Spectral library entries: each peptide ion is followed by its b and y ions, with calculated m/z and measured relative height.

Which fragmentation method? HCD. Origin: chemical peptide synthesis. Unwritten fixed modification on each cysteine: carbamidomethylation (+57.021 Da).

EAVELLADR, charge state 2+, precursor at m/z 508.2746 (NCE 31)
175.119 23 y1
201.087 50 b2
237.637 4 y4^2
290.146 15 y2
294.179 2 y5^2
300.155 13 b3
361.183 71 y3
408.235 5 y7^2
429.198 7 b4
474.267 100 y4
542.282 3 b5
587.351 89 y5
716.394 86 y6
815.462 32 y7
886.499 3 y8

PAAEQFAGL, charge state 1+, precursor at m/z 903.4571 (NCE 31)
132.102 7 y1
169.097 40 b2
189.123 14 y2
240.134 82 b3
369.177 100 b4
497.235 88 b5
644.304 57 b6
715.341 25 b7
772.362 18 b8

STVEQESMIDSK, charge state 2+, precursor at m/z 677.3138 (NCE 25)
147.113 7 y1
189.087 35 b2
234.145 27 y2
288.155 15 b3
349.172 56 y3
417.198 33 b4
462.256 25 y4
469.218 9 y8^2
533.740 10 y9^2
545.257 13 b5
583.274 62 y10^2
593.296 17 y5
633.798 7 y11^2
674.299 14 b6
680.328 65 y6
761.331 4 b7
809.371 61 y7
892.372 6 b8
937.430 74 y8
1005.456 8 b9
1066.472 100 y9
1120.483 4 b10
1165.541 36 y10